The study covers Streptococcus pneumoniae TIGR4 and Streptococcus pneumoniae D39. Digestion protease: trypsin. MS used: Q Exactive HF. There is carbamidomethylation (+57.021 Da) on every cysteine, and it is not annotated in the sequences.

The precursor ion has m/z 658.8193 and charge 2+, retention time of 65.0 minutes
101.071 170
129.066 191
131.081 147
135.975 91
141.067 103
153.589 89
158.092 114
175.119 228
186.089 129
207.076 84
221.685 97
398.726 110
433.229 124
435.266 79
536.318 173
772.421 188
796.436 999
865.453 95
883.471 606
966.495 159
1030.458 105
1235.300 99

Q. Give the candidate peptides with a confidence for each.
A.
- GAGTM[+15.9949]SPYTFLR 99%

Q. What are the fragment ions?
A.
y6 796.436
y7 883.471
y1 175.119
b2 129.066
y4 536.318
a2 101.071
b3 186.089
y7-H2O 2+ 433.229
a3 158.092
y6 2+ 398.726
y7-H2O 865.453
y3 435.266

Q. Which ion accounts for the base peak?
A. Ion: y6. m/z: 796.436. Corresponds to the last 6 residues (PYTFLR), charge 1+.

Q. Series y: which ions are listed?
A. y1, y3, y4, y6 and y7.

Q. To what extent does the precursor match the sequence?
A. A theoretical m/z of 658.8188 puts the error at +0.7 ppm.